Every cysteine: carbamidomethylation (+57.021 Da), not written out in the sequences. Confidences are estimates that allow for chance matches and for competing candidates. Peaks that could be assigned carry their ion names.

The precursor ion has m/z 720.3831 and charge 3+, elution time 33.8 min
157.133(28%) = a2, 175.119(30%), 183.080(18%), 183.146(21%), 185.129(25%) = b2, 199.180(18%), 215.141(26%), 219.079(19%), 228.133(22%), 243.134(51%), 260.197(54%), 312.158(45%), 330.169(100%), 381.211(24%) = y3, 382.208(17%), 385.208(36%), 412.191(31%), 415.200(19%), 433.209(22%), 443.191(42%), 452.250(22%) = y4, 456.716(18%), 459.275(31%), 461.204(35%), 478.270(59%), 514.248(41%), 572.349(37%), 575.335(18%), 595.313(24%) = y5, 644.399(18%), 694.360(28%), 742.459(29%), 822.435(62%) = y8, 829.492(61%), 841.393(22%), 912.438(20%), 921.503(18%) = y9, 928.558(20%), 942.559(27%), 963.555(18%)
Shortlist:
1. LAPITSDPTEAAAVGAVE(+14.02)ASFK (confidence 0.40)
Precursor neutral mass: 2158.127 Da

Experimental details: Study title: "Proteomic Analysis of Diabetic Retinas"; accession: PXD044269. In terms of species, the sample is from Mus musculus. Conditions of this sample: strain: C57BL/6J; material: retina; extract: global proteome (no glycan enrichment). Protease: trypsin. Which instrument and fragmentation? LTQ Orbitrap Velos and HCD.